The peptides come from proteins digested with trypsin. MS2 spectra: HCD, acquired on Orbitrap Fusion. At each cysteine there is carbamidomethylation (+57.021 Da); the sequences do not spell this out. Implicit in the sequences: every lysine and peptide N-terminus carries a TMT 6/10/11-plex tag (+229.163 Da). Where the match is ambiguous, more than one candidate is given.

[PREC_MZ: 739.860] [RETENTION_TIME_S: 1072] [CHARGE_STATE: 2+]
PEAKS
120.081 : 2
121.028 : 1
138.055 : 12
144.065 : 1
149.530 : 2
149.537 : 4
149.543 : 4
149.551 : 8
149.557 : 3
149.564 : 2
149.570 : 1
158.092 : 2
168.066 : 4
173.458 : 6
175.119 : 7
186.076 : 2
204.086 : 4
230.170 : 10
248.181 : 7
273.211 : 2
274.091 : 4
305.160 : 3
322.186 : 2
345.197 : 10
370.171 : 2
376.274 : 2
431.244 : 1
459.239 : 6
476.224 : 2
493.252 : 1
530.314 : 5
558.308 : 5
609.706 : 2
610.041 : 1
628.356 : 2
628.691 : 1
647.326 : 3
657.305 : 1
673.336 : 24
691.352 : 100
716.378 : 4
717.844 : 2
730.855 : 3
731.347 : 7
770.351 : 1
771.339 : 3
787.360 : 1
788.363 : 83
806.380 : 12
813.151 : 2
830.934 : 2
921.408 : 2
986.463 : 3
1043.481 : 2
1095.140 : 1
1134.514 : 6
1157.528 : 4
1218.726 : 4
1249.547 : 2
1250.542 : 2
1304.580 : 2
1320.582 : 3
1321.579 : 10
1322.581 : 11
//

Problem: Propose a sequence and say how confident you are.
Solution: DNVDDPTGNFR
Confidence: 99%
Close rivals: none found

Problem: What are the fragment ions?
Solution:
- 120.081: immonium F
- 158.092: y1-NH3
- 175.119: y1
- 230.170: intact tag
- 305.160: y2-NH3
- 322.186: y2
- 345.197: b1
- 370.171: int PTGN
- 431.244: a2
- 459.239: b2
- 476.224: y4-NH3
- 493.252: y4
- 530.314: a3
- 558.308: b3
- 673.336: b4
- 691.352: y6
- 730.855: parent-H2O++
- 731.347: parent-NH3++
- 770.351: b5-H2O
- 771.339: b5-NH3
- 788.363: b5
- 806.380: y7
- 921.408: y8
- 986.463: b7
- 1043.481: b8
- 1134.514: y10
- 1157.528: b9